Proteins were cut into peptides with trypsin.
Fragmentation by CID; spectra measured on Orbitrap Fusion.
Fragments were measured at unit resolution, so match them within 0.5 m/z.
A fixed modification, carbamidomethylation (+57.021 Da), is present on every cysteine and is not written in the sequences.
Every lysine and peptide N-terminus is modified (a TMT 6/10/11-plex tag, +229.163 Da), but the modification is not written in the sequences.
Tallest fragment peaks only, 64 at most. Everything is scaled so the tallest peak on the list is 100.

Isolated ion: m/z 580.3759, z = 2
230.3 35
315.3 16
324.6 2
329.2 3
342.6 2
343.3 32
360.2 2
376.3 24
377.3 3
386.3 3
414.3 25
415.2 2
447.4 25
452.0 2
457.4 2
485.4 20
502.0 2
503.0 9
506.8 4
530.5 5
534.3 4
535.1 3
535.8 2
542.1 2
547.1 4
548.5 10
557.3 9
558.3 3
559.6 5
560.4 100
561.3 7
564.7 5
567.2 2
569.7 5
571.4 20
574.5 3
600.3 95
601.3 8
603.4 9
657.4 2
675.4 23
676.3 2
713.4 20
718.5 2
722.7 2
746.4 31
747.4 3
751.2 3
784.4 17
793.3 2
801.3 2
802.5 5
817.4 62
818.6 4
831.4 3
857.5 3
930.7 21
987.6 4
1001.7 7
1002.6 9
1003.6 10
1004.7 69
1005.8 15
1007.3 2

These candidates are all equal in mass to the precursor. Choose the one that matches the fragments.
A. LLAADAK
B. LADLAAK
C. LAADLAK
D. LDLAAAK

C - LAADLAK.

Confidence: 0.99
Identified fragments: 315.3 is a1 | 343.3 is b1 | 376.3 is y1 | 377.3 is y1 iso1 | 386.3 is a2 | 414.3 is b2 | 415.2 is b2 iso1 | 447.4 is y2 | 457.4 is a3 | 485.4 is b3 | 560.4 is y3 | 561.3 is y3 iso1 | 571.4 is p-H2O++ | 600.3 is b4 | 601.3 is b4 iso1 | 657.4 is y4-H2O | 675.4 is y4 | 676.3 is y4 iso1 | 713.4 is b5 | 746.4 is y5 | 747.4 is y5 iso1 | 784.4 is b6 | 817.4 is y6 | 818.6 is y6 iso1